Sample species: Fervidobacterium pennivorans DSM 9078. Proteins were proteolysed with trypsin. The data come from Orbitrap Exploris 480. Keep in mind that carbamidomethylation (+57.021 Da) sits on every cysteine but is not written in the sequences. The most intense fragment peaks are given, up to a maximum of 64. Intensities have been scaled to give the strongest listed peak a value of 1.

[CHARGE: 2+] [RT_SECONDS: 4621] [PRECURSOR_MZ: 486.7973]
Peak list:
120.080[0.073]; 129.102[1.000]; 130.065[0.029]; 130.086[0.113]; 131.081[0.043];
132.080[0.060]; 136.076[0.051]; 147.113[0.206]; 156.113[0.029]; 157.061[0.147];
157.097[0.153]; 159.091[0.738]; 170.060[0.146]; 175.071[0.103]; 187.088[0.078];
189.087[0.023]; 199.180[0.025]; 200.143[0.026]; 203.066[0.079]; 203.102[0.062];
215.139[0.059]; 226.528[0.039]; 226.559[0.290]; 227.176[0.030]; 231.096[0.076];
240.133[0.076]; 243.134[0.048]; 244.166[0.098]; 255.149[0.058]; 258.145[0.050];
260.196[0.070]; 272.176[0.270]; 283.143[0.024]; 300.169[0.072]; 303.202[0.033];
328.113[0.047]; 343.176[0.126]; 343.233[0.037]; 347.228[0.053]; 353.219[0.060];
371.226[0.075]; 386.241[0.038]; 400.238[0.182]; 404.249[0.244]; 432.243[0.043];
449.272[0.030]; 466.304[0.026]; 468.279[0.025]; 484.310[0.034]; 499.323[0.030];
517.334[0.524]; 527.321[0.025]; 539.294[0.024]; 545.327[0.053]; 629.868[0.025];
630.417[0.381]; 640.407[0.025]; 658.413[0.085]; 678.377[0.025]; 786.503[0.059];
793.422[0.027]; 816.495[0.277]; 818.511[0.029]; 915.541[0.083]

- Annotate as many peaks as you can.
  147.113 -> y1 | 260.196 -> y2 | 347.228 -> y3 | 404.249 -> y4 | 517.334 -> y5 | 630.417 -> y6 | 816.495 -> y7 | 157.097 -> b2 | 343.176 -> b3 | 130.086 -> y1-NH3 | 386.241 -> y4-H2O | 499.323 -> y5-H2O | 400.238 -> y7-NH3^2 | 129.102 -> a2 | 199.180 -> int. II-CO | 227.176 -> int. II | 240.133 -> int. IGS-H2O | 258.145 -> int. IGS | 272.176 -> int. WI-CO | 300.169 -> int. WI | 371.226 -> int. IIGS | 159.091 -> imm. W

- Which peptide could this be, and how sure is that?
  GVWIIGSIK
Probability correct: 0.99

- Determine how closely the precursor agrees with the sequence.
  With a calculated m/z of 486.7975, the error comes to -0.4 ppm.

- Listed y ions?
  y1, y2, y3, y4, y5, y6 and y7.